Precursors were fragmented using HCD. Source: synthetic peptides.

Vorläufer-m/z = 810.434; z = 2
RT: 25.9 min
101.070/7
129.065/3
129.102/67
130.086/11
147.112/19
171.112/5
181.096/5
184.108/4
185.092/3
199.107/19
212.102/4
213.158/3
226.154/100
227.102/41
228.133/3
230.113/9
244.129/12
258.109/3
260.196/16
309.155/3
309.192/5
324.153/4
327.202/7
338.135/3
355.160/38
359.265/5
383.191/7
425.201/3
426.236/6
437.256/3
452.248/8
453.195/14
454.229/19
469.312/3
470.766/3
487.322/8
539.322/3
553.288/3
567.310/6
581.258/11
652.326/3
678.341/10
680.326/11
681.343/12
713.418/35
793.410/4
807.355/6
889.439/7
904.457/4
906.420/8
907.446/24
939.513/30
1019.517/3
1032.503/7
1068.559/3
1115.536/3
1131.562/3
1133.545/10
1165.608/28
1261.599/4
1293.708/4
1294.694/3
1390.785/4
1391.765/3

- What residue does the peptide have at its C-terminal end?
  The residue is lysine (K).

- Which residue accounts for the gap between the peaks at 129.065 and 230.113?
  Gap: 101.048 | Match: threonine (T) | Residue mass: 101.048

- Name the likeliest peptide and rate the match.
  - GATPKPEPEPEQVIK: 99%

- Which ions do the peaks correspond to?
  101.070	a2+
129.065	b2+
129.102	y1-H2O+
130.086	y1-NH3+
147.112	y1+
212.102	b3-H2O+
230.113	b3+
260.196	y2+
309.155	b4-H2O+
309.192	int TPK-H2O
324.153	int PEP
327.202	int TPK
355.160	int PEQ
359.265	y3+
452.248	int PKPE
453.195	int PEPE
454.229	b9++
469.312	y4-H2O+
487.322	y4+
567.310	int PEQVI
581.258	int PEPEQ
678.341	int PKPEPE
680.326	int PEPEQV
713.418	y6+
889.439	b9-H2O+
907.446	b9+
939.513	y8+
1068.559	y9+
1115.536	b11-H2O+
1133.545	b11+
1165.608	y10+
1261.599	b12+
1293.708	y11+